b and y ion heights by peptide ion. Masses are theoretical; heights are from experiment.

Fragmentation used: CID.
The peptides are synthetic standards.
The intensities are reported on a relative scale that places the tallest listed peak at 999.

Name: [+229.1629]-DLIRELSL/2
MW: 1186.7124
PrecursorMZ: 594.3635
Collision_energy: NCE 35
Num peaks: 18
219.134 130 y2+
332.218 20 y3+
345.197 579 b1+
364.237 420 b4++
365.727 20 y6++
422.269 10 y7++
428.758 629 b5++
458.281 370 b2+
485.300 500 b6++
528.816 999 b7++
571.365 579 b3+
617.362 140 y5+
727.466 30 b4+
730.446 260 y6+
843.530 749 y7+
856.509 30 b5+
969.593 60 b6+
1056.625 20 b7+

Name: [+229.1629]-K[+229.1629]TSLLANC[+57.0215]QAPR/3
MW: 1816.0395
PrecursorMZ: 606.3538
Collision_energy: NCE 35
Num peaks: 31
175.119 23 y1+
272.172 102 y2+
294.218 68 b1++
343.209 68 y3+
344.742 102 b2++
388.258 522 b3++
408.693 11 y7++
444.800 738 b4++
471.267 79 y4+
501.342 999 b5++
536.860 431 b6++
565.293 11 y10++
587.428 57 b1+
593.882 295 b7++
631.298 148 y5+
673.897 148 b8++
688.476 11 b2+
737.926 295 b9++
745.341 318 y6+
773.445 307 b10++
775.508 23 b3+
816.378 465 y7+
821.971 136 b11++
888.592 57 b4+
929.462 261 y8+
1001.676 34 b5+
1042.546 102 y9+
1072.713 34 b6+
1129.578 57 y10+
1186.756 23 b7+
1230.626 79 y11+

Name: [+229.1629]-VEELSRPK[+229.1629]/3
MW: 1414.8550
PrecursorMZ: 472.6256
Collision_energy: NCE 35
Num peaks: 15
188.642 31 y1++
237.168 102 y2++
315.218 31 y3++
329.239 71 b1+
358.734 82 y4++
376.276 316 y1+
415.276 999 y5++
458.281 540 b2+
479.798 245 y6++
520.801 61 b7++
544.319 163 y7++
587.324 500 b3+
629.430 897 y3+
700.408 194 b4+
787.440 92 b5+

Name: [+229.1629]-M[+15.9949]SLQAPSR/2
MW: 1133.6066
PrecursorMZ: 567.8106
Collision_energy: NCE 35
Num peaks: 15
175.119 141 y1+
215.624 9 y4++
262.151 28 y2+
359.204 396 y3+
377.206 245 b1+
379.711 28 y7++
430.241 349 y4+
464.238 160 b2+
558.299 999 y5+
577.322 75 b3+
671.383 386 y6+
705.380 443 b4+
758.416 848 y7+
776.417 942 b5+
960.502 226 b7+